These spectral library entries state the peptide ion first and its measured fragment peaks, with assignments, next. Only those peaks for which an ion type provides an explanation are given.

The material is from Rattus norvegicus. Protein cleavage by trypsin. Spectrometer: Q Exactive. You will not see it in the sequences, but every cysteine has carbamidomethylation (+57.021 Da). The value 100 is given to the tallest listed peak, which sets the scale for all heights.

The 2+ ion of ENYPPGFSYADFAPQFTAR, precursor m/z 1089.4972
120.080=5 [imm F]
136.075=27 [imm Y]
175.118=11 [y1]
226.083=15 [b2-H2O]
244.091=32 [b2]
252.132=10 [internal PPG]
302.152=6 [internal PGF]
399.201=13 [internal PPGF]
407.156=7 [b3]
486.236=7 [internal PPGFS]
719.380=44 [y6]
790.415=15 [y7]
837.903=8 [y15^2]
886.420=79 [y16^2]
886.920=100 [y16^2 13C]
937.498=31 [y8]
1052.521=16 [y9]
1123.569=18 [y10]
1286.615=13 [y11]
1373.633=23 [y12]
1520.734=6 [y13]
1674.774=34 [y15]
1771.848=10 [y16]
Probability correct: 0.99

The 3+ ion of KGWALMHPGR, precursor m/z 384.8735
158.092=5 [y1-NH3]
159.091=13 [imm W]
165.100=4 [y3^2]
175.118=38 [y1]
232.139=12 [y2]
233.630=5 [y4^2]
269.105=5 [internal MH]
312.168=16 [y3-NH3]
315.146=20 [internal GWA]
329.193=100 [y3]
426.211=13 [b4-NH3]
443.241=6 [b4]
466.249=31 [y4]
539.303=6 [b5-NH3]
556.317=9 [b5]
597.288=27 [y5]
687.357=9 [b6]
710.365=18 [y6]
781.408=25 [y7]
Probability correct: 0.99

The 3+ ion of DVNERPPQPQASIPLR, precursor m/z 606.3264
175.118=16 [y1]
187.107=100 [a2]
215.103=17 [b2]
226.119=18 [internal PQ]
297.157=5 [internal PQA]
368.228=11 [y3-NH3]
385.255=13 [y3]
400.194=10 [internal NER]
441.265=12 [y8^2]
585.368=16 [y5]
614.290=11 [b5]
656.407=35 [y6]
680.388=6 [y12^2]
744.918=6 [y13^2]
745.420=6 [y13^2 13C]
784.464=11 [y7]
793.417=8 [y14-NH3^2]
801.946=36 [y14^2]
881.509=43 [y8]
908.455=14 [a8]
936.440=21 [b8]
1203.684=7 [y11]
Probability correct: 0.99

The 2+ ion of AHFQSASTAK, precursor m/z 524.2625
120.081=11 [imm F]
129.102=100 [y1-H2O]
130.086=20 [y1-NH3]
147.112=34 [y1]
173.091=8 [internal TA]
181.109=25 [a2]
201.125=10 [y2-NH3]
209.104=89 [b2]
218.149=11 [y2]
276.133=7 [internal FQ]
319.198=9 [y3]
356.171=14 [b3]
406.231=9 [y4]
488.753=8 [y9^2]
564.293=14 [y6]
675.330=8 [y7-NH3]
692.358=19 [y7]
839.424=37 [y8]
Probability correct: 0.99